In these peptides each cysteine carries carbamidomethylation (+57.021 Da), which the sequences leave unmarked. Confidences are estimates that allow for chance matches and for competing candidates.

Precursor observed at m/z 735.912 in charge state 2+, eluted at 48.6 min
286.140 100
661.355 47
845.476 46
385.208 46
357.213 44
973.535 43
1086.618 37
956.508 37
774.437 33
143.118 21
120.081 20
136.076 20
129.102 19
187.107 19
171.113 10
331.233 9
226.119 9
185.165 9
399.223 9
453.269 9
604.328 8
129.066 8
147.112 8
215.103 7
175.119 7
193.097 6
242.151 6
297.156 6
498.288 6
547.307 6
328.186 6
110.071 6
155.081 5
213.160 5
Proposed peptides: {"VADVIQALGGSEALK": "confident"}
Chemical formula: C64H111N17O22 | Calculated mass: 1469.8090 Da | Matched intensity: 86% | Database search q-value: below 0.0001 | From protein: GT1 family glyscosyl transferase (CCNA_01055, A0A0H3C5D1) | Location: 226-240 | Precursor neutral mass: 1469.809 Da
Fragment annotation: 129.102 [y1-H2O], 143.118 [a2], 147.112 [y1], 171.113 [b2], 185.165 [internal-VI-CO], 187.107 [internal-DV-CO], 213.160 [internal-VI], 215.103 [internal-DV], 242.151 [internal-IQ], 286.140 [b3], 328.186 [internal-DVI], 331.233 [y3], 357.213 [a4], 385.208 [b4], 399.223 [internal-ADVI], 498.288 [b5], 547.307 [y5], 604.328 [y6], 661.355 [y7], 774.437 [y8], 845.476 [y9], 956.508 [y10-NH3], 973.535 [y10], 1086.618 [y11]

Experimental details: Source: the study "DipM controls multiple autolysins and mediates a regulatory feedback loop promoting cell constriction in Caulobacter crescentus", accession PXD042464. The material is from Caulobacter vibrioides. Sample conditions: strain: NA1000 derivative; material: cells; extract: anti-FLAG co-immunoprecipitation after formaldehyde crosslinking. Proteins were proteolysed with trypsin. Fragmentation by HCD; spectra measured on Q Exactive Plus.